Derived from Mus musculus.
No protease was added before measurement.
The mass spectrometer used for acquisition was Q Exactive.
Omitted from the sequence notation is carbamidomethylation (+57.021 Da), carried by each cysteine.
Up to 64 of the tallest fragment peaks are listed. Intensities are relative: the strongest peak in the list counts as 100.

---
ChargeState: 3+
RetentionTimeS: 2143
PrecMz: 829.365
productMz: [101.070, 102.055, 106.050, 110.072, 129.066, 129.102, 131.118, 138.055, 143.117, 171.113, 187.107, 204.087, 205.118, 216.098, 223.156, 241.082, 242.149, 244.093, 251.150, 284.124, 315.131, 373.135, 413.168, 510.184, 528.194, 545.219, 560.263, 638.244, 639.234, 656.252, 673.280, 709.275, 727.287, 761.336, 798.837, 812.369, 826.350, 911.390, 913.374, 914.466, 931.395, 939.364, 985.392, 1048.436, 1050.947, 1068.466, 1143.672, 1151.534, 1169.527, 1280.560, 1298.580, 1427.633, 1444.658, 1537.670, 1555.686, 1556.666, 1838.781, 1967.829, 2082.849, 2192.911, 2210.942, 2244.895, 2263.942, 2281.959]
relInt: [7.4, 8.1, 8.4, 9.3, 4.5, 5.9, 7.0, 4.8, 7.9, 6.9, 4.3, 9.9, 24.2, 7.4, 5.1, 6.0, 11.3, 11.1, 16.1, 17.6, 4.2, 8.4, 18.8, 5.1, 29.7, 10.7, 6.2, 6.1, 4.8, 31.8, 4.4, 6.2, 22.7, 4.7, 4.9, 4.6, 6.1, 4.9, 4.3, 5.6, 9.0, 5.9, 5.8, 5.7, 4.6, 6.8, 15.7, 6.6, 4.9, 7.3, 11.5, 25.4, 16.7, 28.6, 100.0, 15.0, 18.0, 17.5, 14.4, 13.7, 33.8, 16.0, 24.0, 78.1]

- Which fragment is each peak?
  101.070  Q immonium
102.055  E immonium
106.050  y1
110.072  H immonium
143.117  internal-AV-CO
171.113  internal-AV
187.107  y2-H2O
205.118  y2
216.098  internal-TN
223.156  a2
244.093  internal-DQ
251.150  b2
284.124  internal-PGE
315.131  internal-DQA
373.135  internal-EDQ
413.168  internal-PGEE
528.194  internal-PGEED
656.252  internal-PGEEDQ
911.390  b16-NH3(2+)
913.374  y9-H2O
931.395  y9
1151.534  b10-H2O
1169.527  b10
1280.560  b11-H2O
1298.580  b11
1427.633  b12
1537.670  b13-H2O
1555.686  b13
1838.781  b16
1967.829  b17
2082.849  b18
2192.911  b19-H2O
2210.942  b19
2263.942  b20-H2O
2281.959  b20

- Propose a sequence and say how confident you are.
  IHKTDEETNTEEQPGEEDQAVS
Estimated confidence: 99%